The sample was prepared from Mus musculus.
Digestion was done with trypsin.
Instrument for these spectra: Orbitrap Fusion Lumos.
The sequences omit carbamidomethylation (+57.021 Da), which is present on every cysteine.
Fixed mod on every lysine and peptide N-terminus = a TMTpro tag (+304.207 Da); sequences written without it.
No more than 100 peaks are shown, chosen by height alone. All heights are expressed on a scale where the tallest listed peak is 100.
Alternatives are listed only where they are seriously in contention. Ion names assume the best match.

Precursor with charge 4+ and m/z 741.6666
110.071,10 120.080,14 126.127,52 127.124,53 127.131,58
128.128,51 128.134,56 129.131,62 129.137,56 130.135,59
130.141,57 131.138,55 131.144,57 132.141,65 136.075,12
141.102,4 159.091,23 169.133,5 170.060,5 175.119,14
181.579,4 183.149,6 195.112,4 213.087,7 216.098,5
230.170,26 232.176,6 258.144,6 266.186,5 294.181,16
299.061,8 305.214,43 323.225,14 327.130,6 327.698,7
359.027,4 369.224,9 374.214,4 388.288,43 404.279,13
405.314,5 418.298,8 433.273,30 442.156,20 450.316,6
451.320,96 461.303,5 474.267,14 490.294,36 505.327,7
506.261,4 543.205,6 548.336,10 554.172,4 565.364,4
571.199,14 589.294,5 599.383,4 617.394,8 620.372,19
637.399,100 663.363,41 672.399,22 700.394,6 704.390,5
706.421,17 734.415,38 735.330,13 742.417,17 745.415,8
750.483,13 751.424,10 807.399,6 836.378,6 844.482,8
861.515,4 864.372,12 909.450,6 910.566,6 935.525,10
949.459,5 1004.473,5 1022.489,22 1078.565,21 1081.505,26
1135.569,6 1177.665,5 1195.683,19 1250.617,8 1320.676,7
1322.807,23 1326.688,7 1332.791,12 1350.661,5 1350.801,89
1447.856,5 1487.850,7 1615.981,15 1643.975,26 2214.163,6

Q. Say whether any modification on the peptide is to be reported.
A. Nope.

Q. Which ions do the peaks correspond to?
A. y(1) 451.320; y(2) 637.399; y(3) 750.483; y(8) 1320.676; b(1) 433.273; b(2) 490.294; b(4) 734.415; b(7) 1350.801; b(8) 1447.856; b(10) 1643.975; b(15) 2214.163; y(2)-17 620.372; y(4)-18 861.515; b(7)-18 1332.791; a(4) 706.421; a(7) 1322.807; a(10) 1615.981; int PPV 294.181; int PDN 327.130; int PDND 442.156; int PPVPD 506.261; int PDNDE 571.199; int PSK-18 599.383; int PSK 617.394; int PSKPPV 910.566; imm(F) 120.080; imm(W) 159.091; tag ion 305.214; reporter 126.127; reporter 127.124; reporter 127.131; reporter 128.128; reporter 128.134; reporter 129.131; reporter 129.137; reporter 130.135; reporter 130.141; reporter 131.138; reporter 131.144; reporter 132.141

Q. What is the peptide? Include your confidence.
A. QGPFPSKPPVPDNDEIWK
Confidence in the match: 99%
Other contenders: none in contention

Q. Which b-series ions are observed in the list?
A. b1, b2, b4, b7, b8, b10 and b15.